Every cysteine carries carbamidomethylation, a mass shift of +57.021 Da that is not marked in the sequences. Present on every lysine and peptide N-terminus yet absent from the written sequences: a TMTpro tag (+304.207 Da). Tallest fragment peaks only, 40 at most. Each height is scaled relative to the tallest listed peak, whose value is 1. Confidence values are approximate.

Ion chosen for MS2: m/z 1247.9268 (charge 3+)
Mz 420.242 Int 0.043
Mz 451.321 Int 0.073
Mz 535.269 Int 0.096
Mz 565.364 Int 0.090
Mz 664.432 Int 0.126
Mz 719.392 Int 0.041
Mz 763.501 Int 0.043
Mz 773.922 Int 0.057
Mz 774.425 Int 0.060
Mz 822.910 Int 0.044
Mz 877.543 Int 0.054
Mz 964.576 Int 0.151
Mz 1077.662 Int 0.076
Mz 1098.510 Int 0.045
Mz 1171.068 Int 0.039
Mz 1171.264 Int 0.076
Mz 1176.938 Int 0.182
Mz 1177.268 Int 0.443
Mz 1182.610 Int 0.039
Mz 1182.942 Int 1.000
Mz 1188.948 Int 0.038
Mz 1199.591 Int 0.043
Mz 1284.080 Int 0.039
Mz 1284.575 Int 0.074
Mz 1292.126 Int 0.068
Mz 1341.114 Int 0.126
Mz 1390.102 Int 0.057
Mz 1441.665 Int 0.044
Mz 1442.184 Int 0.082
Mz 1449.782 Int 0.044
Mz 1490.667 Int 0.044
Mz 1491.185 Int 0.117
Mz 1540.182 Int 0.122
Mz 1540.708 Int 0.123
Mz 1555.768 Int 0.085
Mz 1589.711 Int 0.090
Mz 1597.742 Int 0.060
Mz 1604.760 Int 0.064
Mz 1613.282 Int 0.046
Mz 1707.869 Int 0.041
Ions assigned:
- 451.321: y1+
- 565.364: y2+
- 664.432: y3+
- 763.501: y4+
- 877.543: y5+
- 964.576: y6+
- 1077.662: y7+
- 1449.782: y10+
- 1707.869: y12+
- 420.242: b1+
- 535.269: b2+
- 719.392: b4+
- 822.910: b9-H3PO4++
- 1284.080: b16-H3PO4++
- 1284.575: b16-H3PO4++ 13C
Leading candidate: DDAIKS(ph)NET(ph)YEEENEEISNVVNK, probability 90%; or DDAIKS(ph)NETY(ph)EEENEEISNVVNK, probability 5%
Same sequence; the site is what is uncertain.
Mass error: +1.5 ppm
Explained intensity: 25%
From protein: Uncharacterized protein (PF3D7_1031800, Q8IJ87)
Protein positions: 21-43
Precursor neutral mass: 3740.759 Da

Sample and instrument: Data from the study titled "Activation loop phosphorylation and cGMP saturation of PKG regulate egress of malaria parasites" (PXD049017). Sample species: Plasmodium falciparum 3D7. Experimental condition: strain: 3D7; material: schizonts; treatment: compound 2 for 2 h then washout for 15 min; extract: phosphopeptides (SMOAC TiO2 and Fe-NTA), high pH reversed-phase fraction; tmt mix: PKG-GFP control, pkg T695A and pkg T695E lines (rapamycin treated), 3 biological x 2 technical replicates; fraction: 4. The digest was prepared with trypsin. Data were collected with CID fragmentation on Orbitrap Eclipse.